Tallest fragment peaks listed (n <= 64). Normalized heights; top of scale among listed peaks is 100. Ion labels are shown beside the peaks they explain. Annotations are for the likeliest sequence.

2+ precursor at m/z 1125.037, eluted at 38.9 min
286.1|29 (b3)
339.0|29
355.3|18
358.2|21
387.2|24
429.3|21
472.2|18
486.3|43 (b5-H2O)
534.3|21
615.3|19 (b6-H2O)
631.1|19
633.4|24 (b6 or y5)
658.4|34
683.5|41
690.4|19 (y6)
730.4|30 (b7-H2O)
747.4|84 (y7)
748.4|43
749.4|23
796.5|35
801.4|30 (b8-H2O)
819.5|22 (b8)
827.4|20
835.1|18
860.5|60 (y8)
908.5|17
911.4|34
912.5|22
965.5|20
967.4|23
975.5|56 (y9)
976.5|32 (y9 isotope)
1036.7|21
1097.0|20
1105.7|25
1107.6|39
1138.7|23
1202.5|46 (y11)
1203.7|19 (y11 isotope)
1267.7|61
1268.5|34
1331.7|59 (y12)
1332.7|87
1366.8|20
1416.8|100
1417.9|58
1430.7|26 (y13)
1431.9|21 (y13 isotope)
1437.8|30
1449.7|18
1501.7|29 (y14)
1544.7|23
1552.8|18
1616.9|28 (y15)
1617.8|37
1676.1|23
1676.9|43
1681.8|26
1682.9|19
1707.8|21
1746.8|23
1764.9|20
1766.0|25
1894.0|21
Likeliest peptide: EGVAFEDAVENIDIGGPTM(ox)LR
How sure: very strong
PTMs: oxidation on M19
Backbone bonds with an ion: 10 of 20
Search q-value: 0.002

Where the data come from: Pooled cell aggregates bead-beaten, 30 kDa filter washed, FASP with DTT/iodoacetamide and trypsin; nanoLC C18 30 min gradient, Orbitrap Fusion Lumos positive ESI data-dependent acquisition, label-free. Sample details: organism: enrichment culture (Acetobacterium wieringae and Comamonas sp.); material: cells; medium: H2/bicarbonate minimal medium; treatment: no isoprene; time: 10 days. The enzyme used for digestion was trypsin. MS2 spectra: HCD, acquired on Orbitrap Fusion Lumos. The fragment scans are low resolution (about ±0.5 m/z).